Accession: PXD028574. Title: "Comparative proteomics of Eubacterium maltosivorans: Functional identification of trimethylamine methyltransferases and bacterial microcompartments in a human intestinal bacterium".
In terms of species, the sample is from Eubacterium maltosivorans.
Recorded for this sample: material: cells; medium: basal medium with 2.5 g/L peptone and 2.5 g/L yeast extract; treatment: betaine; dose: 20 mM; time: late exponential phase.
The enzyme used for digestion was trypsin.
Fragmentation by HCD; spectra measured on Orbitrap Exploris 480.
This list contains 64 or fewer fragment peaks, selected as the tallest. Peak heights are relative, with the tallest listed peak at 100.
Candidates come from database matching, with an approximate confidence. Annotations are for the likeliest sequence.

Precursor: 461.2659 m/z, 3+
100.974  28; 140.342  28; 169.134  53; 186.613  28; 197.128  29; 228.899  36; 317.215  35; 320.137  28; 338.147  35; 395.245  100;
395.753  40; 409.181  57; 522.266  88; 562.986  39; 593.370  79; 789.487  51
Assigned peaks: 317.215 = y3, 593.370 = y5, 789.487 = y7, 395.245 = y7++, 338.147 = b3, 409.181 = b4, 522.266 = b5, 320.137 = b3-H2O, 169.134 = int PV-CO, 197.128 = int PV
Peptide candidates: {"EHAALAPVYLGIK": 0.99}
Mods: none; Monoisotopic mass: 1380.7765 Da; Error: -0.5 ppm; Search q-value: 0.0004; Species: Eubacterium maltosivorans